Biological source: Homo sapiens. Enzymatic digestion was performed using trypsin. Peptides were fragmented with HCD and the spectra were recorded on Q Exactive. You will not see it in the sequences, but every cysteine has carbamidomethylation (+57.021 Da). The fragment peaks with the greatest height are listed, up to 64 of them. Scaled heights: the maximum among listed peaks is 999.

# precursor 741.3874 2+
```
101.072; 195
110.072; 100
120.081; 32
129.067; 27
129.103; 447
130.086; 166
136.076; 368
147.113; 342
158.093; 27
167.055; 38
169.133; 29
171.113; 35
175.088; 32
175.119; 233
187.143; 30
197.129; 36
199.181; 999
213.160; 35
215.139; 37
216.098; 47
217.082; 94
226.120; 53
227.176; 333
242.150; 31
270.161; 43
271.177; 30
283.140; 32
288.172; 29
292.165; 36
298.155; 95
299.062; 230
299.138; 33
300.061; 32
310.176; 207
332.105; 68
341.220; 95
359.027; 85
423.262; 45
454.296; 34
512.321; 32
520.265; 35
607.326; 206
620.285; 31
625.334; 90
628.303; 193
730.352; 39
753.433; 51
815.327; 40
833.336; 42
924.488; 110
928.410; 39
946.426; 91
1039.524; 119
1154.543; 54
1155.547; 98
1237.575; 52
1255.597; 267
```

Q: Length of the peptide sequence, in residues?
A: 12 residues.

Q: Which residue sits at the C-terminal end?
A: K (lysine).

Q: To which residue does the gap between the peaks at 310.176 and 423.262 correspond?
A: Observed 113.086, residue mass 113.084, matched to leucine or isoleucine (L/I).

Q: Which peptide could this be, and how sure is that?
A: LLTDDGNKW(+15.99)LYK [probable]

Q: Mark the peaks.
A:
129.103 → y1-H2O
130.086 → y1-NH3
136.076 → immonium Y
147.113 → y1
187.143 → internal-LT-CO
197.129 → internal-LT-H2O
199.181 → a2
215.139 → internal-LT
217.082 → internal-TD
227.176 → b2
292.165 → y2-H2O
310.176 → y2
423.262 → y3
520.265 → y8++
607.326 → y4-H2O
625.334 → y4
628.303 → y10++
753.433 → y5
924.488 → y7
1039.524 → y8
1154.543 → y9
1255.597 → y10

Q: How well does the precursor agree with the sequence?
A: Error in ppm: +2.7 (calculated m/z 741.3854).